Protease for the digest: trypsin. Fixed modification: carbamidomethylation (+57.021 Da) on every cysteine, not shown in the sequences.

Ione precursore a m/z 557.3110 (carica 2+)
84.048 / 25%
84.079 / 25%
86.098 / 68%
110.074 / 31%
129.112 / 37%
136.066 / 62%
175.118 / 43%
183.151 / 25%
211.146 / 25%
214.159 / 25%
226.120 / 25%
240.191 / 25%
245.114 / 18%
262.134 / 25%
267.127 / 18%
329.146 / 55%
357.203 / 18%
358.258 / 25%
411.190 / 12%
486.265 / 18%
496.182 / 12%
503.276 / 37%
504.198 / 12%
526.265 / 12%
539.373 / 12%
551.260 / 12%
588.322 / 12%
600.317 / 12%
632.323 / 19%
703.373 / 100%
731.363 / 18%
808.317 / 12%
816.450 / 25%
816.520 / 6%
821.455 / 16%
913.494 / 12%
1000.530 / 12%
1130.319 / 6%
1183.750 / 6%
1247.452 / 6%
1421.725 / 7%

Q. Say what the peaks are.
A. y2 +DK = 262.134, y4 +QL = 503.276, y5 +E = 632.323, y6 +A = 703.373, y7 +I = 816.450, y8 +P = 913.494, y9 +S = 1000.530, y2-NH3 = 245.114, y3-H2O = 357.203, y4-NH3 = 486.265, internal AEQ = 329.146, immonium K-NH3 = 84.079, immonium L/I = 86.098

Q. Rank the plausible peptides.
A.
1. LSPIAEQLDK, 0.99